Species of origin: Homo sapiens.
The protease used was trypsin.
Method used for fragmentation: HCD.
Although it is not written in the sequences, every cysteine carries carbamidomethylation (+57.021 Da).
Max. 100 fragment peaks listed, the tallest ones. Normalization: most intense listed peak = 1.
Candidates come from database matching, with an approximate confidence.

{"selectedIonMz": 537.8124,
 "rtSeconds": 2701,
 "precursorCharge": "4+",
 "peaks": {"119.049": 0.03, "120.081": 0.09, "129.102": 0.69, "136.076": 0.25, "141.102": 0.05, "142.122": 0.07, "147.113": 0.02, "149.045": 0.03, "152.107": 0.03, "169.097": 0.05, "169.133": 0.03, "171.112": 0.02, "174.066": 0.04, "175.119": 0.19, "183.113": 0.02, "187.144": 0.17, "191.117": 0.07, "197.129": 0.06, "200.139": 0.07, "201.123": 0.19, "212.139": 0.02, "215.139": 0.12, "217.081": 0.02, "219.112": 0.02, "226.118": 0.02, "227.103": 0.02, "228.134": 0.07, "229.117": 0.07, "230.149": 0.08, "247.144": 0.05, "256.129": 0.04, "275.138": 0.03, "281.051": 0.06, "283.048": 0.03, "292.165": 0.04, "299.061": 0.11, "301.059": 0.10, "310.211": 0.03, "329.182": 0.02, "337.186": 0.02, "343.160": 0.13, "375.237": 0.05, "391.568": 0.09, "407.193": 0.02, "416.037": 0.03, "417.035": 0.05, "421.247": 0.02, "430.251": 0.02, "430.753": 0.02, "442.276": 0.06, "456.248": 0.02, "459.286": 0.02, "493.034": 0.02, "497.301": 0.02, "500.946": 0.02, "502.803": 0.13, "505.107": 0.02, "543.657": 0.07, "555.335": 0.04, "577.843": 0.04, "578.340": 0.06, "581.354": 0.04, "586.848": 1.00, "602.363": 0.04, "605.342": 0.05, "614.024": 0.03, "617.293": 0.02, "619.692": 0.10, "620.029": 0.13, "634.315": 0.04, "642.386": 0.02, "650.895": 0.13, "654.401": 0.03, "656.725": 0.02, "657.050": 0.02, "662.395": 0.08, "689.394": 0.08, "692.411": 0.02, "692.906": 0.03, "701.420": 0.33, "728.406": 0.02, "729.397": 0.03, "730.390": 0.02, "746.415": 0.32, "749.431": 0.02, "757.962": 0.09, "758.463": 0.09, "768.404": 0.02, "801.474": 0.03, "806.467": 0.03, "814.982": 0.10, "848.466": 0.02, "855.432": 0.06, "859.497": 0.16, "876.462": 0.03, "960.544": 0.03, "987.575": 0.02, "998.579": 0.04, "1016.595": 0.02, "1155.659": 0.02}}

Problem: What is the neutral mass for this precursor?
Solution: 2147.220 Da, found by subtracting 1.00728 from the m/z and multiplying the difference by 4.

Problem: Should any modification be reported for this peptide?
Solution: No modification to report.

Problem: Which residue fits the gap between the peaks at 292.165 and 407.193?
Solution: A difference of 115.028 is observed; it matches aspartate (D), residue mass 115.027.

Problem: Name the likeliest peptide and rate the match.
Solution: YKDINITKPASVFVQLRR, 99%

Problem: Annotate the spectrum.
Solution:
* 586.848 = y10^2
* 701.420 = y12^2
* 136.076 = imm. Y
* 201.123 = internal DI-CO
* 175.119 = y1
* 187.144 = internal IT-CO
* 620.029 = y16^3 iso1
* 650.895 = y11^2
* 502.803 = y8^2
* 343.160 = internal DIN
* 215.139 = internal IT
* 619.692 = y16^3
* 814.982 = y14^2
* 391.568 = y10^3
* 120.081 = imm. F
* 758.463 = y13^2 iso1
* 757.962 = y13^2
* 662.395 = y17^3
* 230.149 = internal TK
* 543.657 = y14^3
* 228.134 = internal IN
* 200.139 = internal IN-CO
* 229.117 = internal DI
* 578.340 = y10-NH3^2
* 197.129 = internal IT-H2O
* 247.144 = internal VF
* 141.102 = internal PA-CO
* 169.097 = internal PA
* 292.165 = b2
* 256.129 = internal PAS
* 581.354 = y15^3
* 634.315 = b5
* 577.843 = y10-H2O^2
* 555.335 = y4-NH3
* 806.467 = y14-NH3^2
* 692.906 = y12-NH3^2
* 275.138 = b2-NH3
* 654.401 = y5-NH3
* 801.474 = y6-NH3
* 729.397 = b6-H2O
* 617.293 = b5-NH3
* 456.248 = internal DINI
* 692.411 = y12-H2O^2
* 407.193 = b3
* 1155.659 = y10-NH3
* 212.139 = internal TK-H2O
* 642.386 = y11-NH3^2
* 459.286 = y7^2
* 329.182 = internal NIT

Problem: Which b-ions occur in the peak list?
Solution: b2, b3 and b5.

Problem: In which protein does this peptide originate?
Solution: Nuclear factor NF-kappa-B p105 subunit (NFKB1, P19838), residues 318 to 335.

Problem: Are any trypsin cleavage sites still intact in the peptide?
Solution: The count is 2, after K2 and R17.

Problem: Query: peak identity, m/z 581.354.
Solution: m/z: 581.354 | Ion: y15^3 | Description: the last 15 residues (INITKPASVFVQLRR), charge 3+